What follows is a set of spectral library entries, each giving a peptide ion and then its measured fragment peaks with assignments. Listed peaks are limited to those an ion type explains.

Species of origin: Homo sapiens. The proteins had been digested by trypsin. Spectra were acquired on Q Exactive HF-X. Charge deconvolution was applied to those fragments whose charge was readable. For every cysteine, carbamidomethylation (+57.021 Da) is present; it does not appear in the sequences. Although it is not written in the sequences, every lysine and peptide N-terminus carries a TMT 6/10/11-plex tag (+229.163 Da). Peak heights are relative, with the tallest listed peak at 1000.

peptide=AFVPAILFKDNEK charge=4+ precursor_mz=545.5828
mass=102.055, height=90 Imm-E
mass=120.081, height=487 Imm-F
mass=141.103, height=74 int PA-CO
mass=169.098, height=144 int PA
mass=169.134, height=85 int VP-CO
mass=197.129, height=49 int VP
mass=230.171, height=968 tag ion
mass=273.213, height=54 a1
mass=301.208, height=259 b1
mass=376.277, height=490 y1
mass=420.282, height=100 a2
mass=448.277, height=630 b2
mass=473.294, height=51 int KD
mass=505.317, height=90 y2
mass=519.351, height=126 a3
mass=547.346, height=1000 b3
mass=644.399, height=119 b4
mass=687.441, height=109 a5
mass=715.436, height=705 b5
mass=734.389, height=105 y4
mass=828.521, height=164 b6
mass=1091.648, height=270 y5
mass=1221.694, height=59 y6-NH3
mass=1238.718, height=843 y6
mass=1334.779, height=58 y7-NH3
mass=1351.802, height=477 y7
mass=1464.888, height=155 y8
Estimated confidence: very strong, 99%

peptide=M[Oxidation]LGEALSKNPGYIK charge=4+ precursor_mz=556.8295
mass=102.055, height=62 Imm-E
mass=136.076, height=302 Imm-Y
mass=230.171, height=1000 tag ion
mass=318.146, height=69 int PGY
mass=376.277, height=728 y1
mass=377.207, height=132 b1
mass=483.314, height=46 b3-CH4SO
mass=489.361, height=418 y2
mass=490.290, height=72 b2
mass=547.313, height=143 b3
mass=559.341, height=108 int SKN
mass=612.357, height=163 b4-CH4SO
mass=652.425, height=168 y3
mass=676.356, height=300 b4
mass=682.920, height=76 y8²⁺
mass=683.391, height=125 b5-CH4SO
mass=709.446, height=139 y4
mass=747.393, height=268 b5
mass=806.499, height=185 y5
mass=1240.769, height=111 b8-CH4SO
mass=1277.802, height=43 y7
mass=1304.767, height=70 b8
mass=1354.813, height=231 b9-CH4SO
mass=1418.810, height=119 b9
mass=1477.911, height=77 y9
mass=1508.888, height=91 b11-CH4SO
Estimated confidence: very strong, 99%

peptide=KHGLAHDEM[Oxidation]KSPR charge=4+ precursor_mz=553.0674
mass=102.055, height=100 Imm-E
mass=110.072, height=499 Imm-H
mass=112.087, height=47 Imm-R-NH3
mass=158.093, height=53 y1-NH3
mass=175.120, height=249 y1
mass=230.171, height=1000 tag ion
mass=255.146, height=54 y2-NH3
mass=272.173, height=62 y2
mass=781.512, height=71 b3
mass=894.596, height=83 b4
mass=928.545, height=266 y6-CH4SO
mass=965.633, height=71 b5
mass=1074.698, height=57 a6
mass=1102.694, height=54 b6
mass=1217.722, height=369 b7
mass=1421.776, height=97 y11-CH4SO
Estimated confidence: very strong, 99%

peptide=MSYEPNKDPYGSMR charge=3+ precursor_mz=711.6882
mass=104.053, height=40 Imm-M
mass=112.087, height=32 Imm-R-NH3
mass=136.076, height=59 Imm-Y
mass=158.093, height=59 y1-NH3
mass=175.119, height=273 y1
mass=230.171, height=614 tag ion
mass=289.134, height=53 y2-NH3
mass=306.160, height=35 y2
mass=318.146, height=32 int PYG
mass=333.217, height=122 a1
mass=361.212, height=175 b1
mass=420.249, height=31 a2
mass=448.244, height=151 b2
mass=450.214, height=43 y4
mass=583.313, height=78 a3
mass=611.308, height=157 b3
mass=684.390, height=215 int PNKD
mass=692.320, height=72 y6-H2O
mass=693.304, height=93 y6-NH3
mass=740.351, height=382 b4
mass=825.359, height=31 y7
mass=1280.711, height=51 a7
mass=1308.705, height=64 b7
mass=1393.714, height=275 y10
mass=1405.712, height=61 b8-H2O
mass=1423.733, height=1000 b8
mass=1740.872, height=33 b11
mass=1772.854, height=59 y13
mass=2133.058, height=613 p
Estimated confidence: very strong, 99%